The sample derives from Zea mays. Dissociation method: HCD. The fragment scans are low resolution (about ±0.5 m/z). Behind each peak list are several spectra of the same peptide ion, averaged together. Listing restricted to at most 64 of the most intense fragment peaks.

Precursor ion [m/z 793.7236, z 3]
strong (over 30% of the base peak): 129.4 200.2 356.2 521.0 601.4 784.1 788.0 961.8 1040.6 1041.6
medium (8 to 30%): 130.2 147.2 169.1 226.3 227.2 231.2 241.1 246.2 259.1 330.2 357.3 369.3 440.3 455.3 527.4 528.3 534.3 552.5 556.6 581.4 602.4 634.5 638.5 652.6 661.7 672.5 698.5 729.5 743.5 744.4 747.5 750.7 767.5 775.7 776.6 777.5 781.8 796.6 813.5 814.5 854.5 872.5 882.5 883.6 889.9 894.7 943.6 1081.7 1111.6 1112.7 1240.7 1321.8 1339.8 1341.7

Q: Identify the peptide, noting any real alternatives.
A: EEAKPEEPKTEAPAEAAPEEVK (almost certain)

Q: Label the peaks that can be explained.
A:
mz,ion
1040.6,y10
961.8,y18²⁺
601.4,y5
1041.6,y10 M+1
788.0,p-H2O³⁺
784.1,y15²⁺
521.0,y10²⁺
943.6,y9
527.4,a5
743.5,y7
872.5,y8
259.1,b2
1111.6,y11
1321.8,b12-H2O
672.5,y6
147.2,y1
882.5,a8
1112.7,y11 M+1
246.2,y2
330.2,b3
440.3,b4-H2O
1341.7,y13
231.2,a2
602.4,y5 M+1
744.4,y7 M+1
813.5,b7
1339.8,b12
854.5,b16²⁺ or y8-H2O
556.6,y11²⁺
1240.7,y12
241.1,b2-H2O

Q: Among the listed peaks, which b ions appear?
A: b2, b3, b7 and b12.

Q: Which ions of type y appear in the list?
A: y1, y2, y5, y6, y7, y8, y9, y10, y11, y12, y13, y15 and y18.

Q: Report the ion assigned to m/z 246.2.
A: The peak at m/z 246.2 is y2: the last 2 residues (VK), charge 1+.